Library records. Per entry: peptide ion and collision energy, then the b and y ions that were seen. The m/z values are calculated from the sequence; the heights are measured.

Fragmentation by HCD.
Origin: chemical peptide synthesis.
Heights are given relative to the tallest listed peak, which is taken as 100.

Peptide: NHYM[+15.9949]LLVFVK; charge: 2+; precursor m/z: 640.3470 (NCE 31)
147.11; 62 "y1"
246.18; 36 "y2"
252.11; 100 "b2"
393.25; 40 "y3"
394.69; 14 "b6^2"
415.17; 22 "b3"
444.23; 10 "b7^2"
492.32; 14 "y4"
562.21; 10 "b4"
583.33; 39 "y9^2"
605.40; 4 "y5"
675.29; 24 "b5"
718.49; 9 "y6"
788.38; 39 "b6"
865.52; 19 "y7"
887.44; 56 "b7"
1028.58; 47 "y8"
1034.51; 34 "b8"
1133.58; 4 "b9"

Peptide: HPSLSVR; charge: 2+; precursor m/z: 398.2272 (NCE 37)
175.12; 44 "y1"
235.12; 64 "b2"
274.19; 7 "y2"
329.70; 4 "y6^2"
361.22; 10 "y3"
474.30; 21 "y4"
561.34; 54 "y5"
658.39; 100 "y6"

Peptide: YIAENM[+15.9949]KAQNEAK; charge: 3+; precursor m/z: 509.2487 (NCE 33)
147.11; 14 "y1"
218.15; 24 "y2"
277.15; 18 "b2"
347.19; 3 "y3"
348.19; 2 "b3"
461.24; 8 "y4"
468.23; 5 "y8^2"
525.26; 23 "y9^2"
589.29; 8 "y5"
589.78; 11 "y10^2"
590.28; 8 "b10^2"
625.30; 100 "y11^2"
660.33; 23 "y6"
681.84; 18 "y12^2"
788.43; 12 "y7"
935.46; 3 "y8"
1049.50; 4 "y9"

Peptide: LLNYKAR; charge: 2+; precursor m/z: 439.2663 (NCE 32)
175.12; 9 "y1"
227.18; 13 "b2"
246.16; 7 "y2"
269.16; 3 "y4^2"
326.18; 18 "y5^2"
341.22; 4 "b3"
374.25; 15 "y3"
382.72; 22 "y6^2"
537.31; 30 "y4"
651.36; 100 "y5"
764.44; 21 "y6"

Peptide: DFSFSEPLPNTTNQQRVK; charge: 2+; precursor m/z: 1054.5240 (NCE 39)
147.11; 6 "y1"
246.18; 2 "y2"
263.10; 57 "b2"
350.13; 43 "b3"
402.28; 10 "y3"
497.20; 4 "b4"
530.34; 12 "y4"
544.79; 4 "y9^2"
584.24; 3 "b5"
593.32; 36 "y10^2"
649.86; 5 "y11^2"
658.40; 10 "y5"
772.44; 16 "y6"
873.49; 19 "y7"
974.54; 22 "y8"
1088.58; 14 "y9"
1185.63; 100 "y10"
1298.72; 9 "y11"
1395.77; 49 "y12"

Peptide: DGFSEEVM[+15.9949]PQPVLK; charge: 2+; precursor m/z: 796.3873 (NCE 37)
147.11; 14 "y1"
173.06; 6 "b2"
260.20; 30 "y2"
320.12; 13 "b3"
359.27; 4 "y3"
407.16; 5 "b4"
414.74; 1 "y7^2"
456.32; 100 "y4"
536.20; 2 "b5"
584.38; 2 "y5"
665.24; 3 "b6"
681.43; 53 "y6"
764.31; 2 "b7"
828.46; 12 "y7"
927.53; 6 "y8"
1056.58; 4 "y9"
1185.62; 2 "y10"
1272.65; 3 "y11"

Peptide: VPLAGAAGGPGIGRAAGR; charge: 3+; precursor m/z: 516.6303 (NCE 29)
197.13; 12 "b2"
310.21; 5 "b3"
381.25; 5 "b4"
427.75; 2 "y9^2"
438.27; 1 "b5"
456.26; 3 "y10^2"
484.77; 16 "y11^2"
509.31; 2 "b6"
520.29; 22 "y12^2"
555.81; 12 "y13^2"
584.32; 67 "y14^2"
619.84; 100 "y15^2"
676.38; 60 "y16^2"
724.91; 15 "y17^2"

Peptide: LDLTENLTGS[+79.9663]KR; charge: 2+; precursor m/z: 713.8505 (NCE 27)
175.12; 67 "y1"
229.12; 53 "b2"
303.21; 41 "y2"
342.20; 41 "b3"
428.21; 100 "y7^2"
443.25; 32 "b4"
543.25; 39 "y9^2"
572.29; 24 "b5"
599.79; 65 "y10^2"
628.28; 63 "y5"
657.31; 49 "y11^2"
686.34; 45 "b6"
741.37; 21 "y6"
855.41; 57 "y7"
984.45; 43 "y8"
1085.50; 32 "y9"

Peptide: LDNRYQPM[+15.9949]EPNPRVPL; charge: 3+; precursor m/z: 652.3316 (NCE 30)
132.10; 2 "y1"
229.12; 6 "b2"
229.15; 49 "y2"
291.19; 3 "y5^2"
328.22; 5 "y3"
395.70; 14 "b6^2"
396.74; 31 "y7^2"
444.22; 14 "b7^2"
484.32; 2 "y4"
499.26; 7 "b4"
517.74; 16 "b8^2"
581.38; 50 "y5"
582.26; 7 "b9^2"
583.31; 30 "y10^2"
662.33; 8 "b5"
695.42; 11 "y6"
790.38; 82 "b6"
792.47; 100 "y7"
814.39; 12 "b13^2"
863.94; 15 "y14^2"
921.52; 19 "y8"
1034.47; 3 "b8"
1068.55; 3 "y9"
1163.52; 10 "b9"
1165.60; 7 "y10"

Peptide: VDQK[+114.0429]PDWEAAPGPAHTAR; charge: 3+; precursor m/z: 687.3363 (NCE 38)
175.12; 7 "y1"
215.10; 4 "b2"
242.63; 5 "y4^2"
246.16; 3 "y2"
278.15; 2 "y5^2"
326.68; 13 "y6^2"
343.16; 6 "b3"
347.20; 6 "y3"
355.19; 10 "y7^2"
403.72; 19 "y8^2"
439.24; 1 "y9^2"
484.26; 10 "y4"
555.30; 7 "y5"
585.30; 5 "b4"
632.32; 3 "y12^2"
652.35; 15 "y6"
709.37; 24 "y7"
806.43; 100 "y8"
877.46; 16 "y9"
948.50; 14 "y10"
1077.54; 4 "y11"
1263.62; 2 "y12"
1475.70; 3 "y14"

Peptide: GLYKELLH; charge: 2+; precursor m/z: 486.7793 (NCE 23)
156.08; 100 "y1"
171.11; 20 "b2"
269.16; 11 "y2"
334.18; 9 "b3"
382.24; 6 "y3"
401.73; 76 "y6^2"
458.27; 23 "y7^2"
462.27; 3 "b4"
511.29; 22 "y4"
591.31; 6 "b5"
639.38; 35 "y5"
704.40; 25 "b6"
802.45; 50 "y6"
817.48; 70 "b7"

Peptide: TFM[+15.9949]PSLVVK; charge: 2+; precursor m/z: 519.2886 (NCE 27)
147.11; 5 "y1"
246.18; 4 "y2"
249.12; 25 "b2"
345.25; 3 "y3"
395.23; 31 "y7^2"
396.16; 12 "b3"
458.33; 1 "y4"
468.76; 11 "y8^2"
545.37; 2 "y5"
642.42; 100 "y6"
789.45; 67 "y7"
792.40; 2 "b7"
936.52; 2 "y8"

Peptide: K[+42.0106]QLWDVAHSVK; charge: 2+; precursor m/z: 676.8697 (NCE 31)
147.11; 15 "y1"
246.18; 6 "y2"
299.17; 98 "b2"
333.21; 19 "y3"
412.26; 41 "b3"
470.27; 23 "y4"
510.77; 3 "b8^2"
541.31; 22 "y5"
554.28; 5 "b9^2"
591.82; 2 "y10^2"
598.33; 4 "b4"
603.82; 1 "b10^2"
640.38; 23 "y6"
713.36; 5 "b5"
755.40; 42 "y7"
812.43; 3 "b6"
941.48; 72 "y8"
1020.53; 3 "b8"
1054.57; 100 "y9"
1107.56; 3 "b9"
1182.63; 12 "y10"
1206.63; 3 "b10"

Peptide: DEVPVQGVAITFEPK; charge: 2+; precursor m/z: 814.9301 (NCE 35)
147.11; 6 "y1"
244.17; 49 "y2"
245.08; 100 "b2"
344.15; 9 "b3"
373.21; 5 "y3"
441.20; 5 "b4"
481.27; 12 "y9^2"
520.28; 8 "y4"
545.30; 3 "y10^2"
621.32; 24 "y5"
643.36; 16 "y12^2"
692.90; 2 "y13^2"
725.35; 1 "b7"
734.41; 11 "y6"
805.45; 24 "y7"
904.51; 6 "y8"
961.54; 38 "y9"
1089.59; 25 "y10"
1188.66; 9 "y11"
1285.72; 22 "y12"